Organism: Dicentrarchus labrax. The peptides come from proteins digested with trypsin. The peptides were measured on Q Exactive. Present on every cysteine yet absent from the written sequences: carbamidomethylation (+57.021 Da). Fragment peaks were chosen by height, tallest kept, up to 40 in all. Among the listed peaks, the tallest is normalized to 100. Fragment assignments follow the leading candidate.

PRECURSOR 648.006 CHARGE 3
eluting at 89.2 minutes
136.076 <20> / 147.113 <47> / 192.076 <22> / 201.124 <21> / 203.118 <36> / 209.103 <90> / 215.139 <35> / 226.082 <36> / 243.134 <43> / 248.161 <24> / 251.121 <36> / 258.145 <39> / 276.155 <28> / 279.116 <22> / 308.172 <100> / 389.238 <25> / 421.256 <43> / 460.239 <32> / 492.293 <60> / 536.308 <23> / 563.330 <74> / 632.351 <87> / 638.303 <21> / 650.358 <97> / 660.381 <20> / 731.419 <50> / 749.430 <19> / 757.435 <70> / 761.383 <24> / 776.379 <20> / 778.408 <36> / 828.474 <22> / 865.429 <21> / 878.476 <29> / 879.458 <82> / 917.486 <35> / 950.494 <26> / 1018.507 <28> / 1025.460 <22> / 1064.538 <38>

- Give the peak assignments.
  {"y1 +K": 147.113, "y2 +E": 276.155, "y3 +L": 389.238, "y4 +F": 536.308, "y6 +QN": 778.408, "y7 +T": 879.458, "y8 +A": 950.494, "y9 +N": 1064.538, "y14(2+)": 761.383, "b2 +AH": 209.103, "b3 +V": 308.172, "b4 +L": 421.256, "b5 +A": 492.293, "b6 +A": 563.330, "b7 +S": 650.358, "b8 +V": 749.430, "b9 +E": 878.476, "y2-18": 258.145, "b7-18": 632.351, "b8-18": 731.419, "int LE-28": 215.139, "int LE": 243.134}

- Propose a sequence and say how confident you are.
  {"AHVLAASVENATQNFLEK": "high"}